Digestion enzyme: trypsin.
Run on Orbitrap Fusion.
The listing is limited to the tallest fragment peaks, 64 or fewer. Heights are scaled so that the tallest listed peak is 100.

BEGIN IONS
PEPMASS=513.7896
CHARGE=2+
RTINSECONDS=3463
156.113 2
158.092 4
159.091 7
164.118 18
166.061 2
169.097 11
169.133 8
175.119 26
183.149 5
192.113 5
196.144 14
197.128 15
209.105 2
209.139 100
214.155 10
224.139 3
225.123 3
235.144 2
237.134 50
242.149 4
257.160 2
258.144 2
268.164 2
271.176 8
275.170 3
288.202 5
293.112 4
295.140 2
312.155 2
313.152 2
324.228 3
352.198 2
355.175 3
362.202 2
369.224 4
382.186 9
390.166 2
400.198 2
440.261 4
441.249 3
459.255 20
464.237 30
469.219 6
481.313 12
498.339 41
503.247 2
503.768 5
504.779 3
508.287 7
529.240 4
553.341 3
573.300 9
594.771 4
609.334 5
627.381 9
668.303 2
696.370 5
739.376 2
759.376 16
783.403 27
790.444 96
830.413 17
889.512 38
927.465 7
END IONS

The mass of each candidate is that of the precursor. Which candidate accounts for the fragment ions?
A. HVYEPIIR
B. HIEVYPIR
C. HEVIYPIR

The answer is A.

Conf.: 0.99
Explained peaks: 175.12 is y1 | 288.20 is y2 | 498.34 is y4 | 627.38 is y5 | 790.44 is y6 | 889.51 is y7 | 237.13 is b2 | 400.20 is b3 | 529.24 is b4 | 739.38 is b6 | 158.09 is y1-NH3 | 271.18 is y2-NH3 | 481.31 is y4-NH3 | 382.19 is b3-H2O | 209.14 is a2 | 504.78 is precursor-H2O^2 | 293.11 is internal YE | 324.23 is internal PII | 390.17 is internal YEP | 503.25 is internal YEPI
Likely co-fragmented peptide: VPAWNPSQK (2+), giving 197.13 is b2 | 268.16 is b3 | 275.17 is y2 | 362.20 is y3 | 459.26 is y4 | 573.30 is y5 | 759.38 is y6 | 830.41 is y7 | 927.47 is y8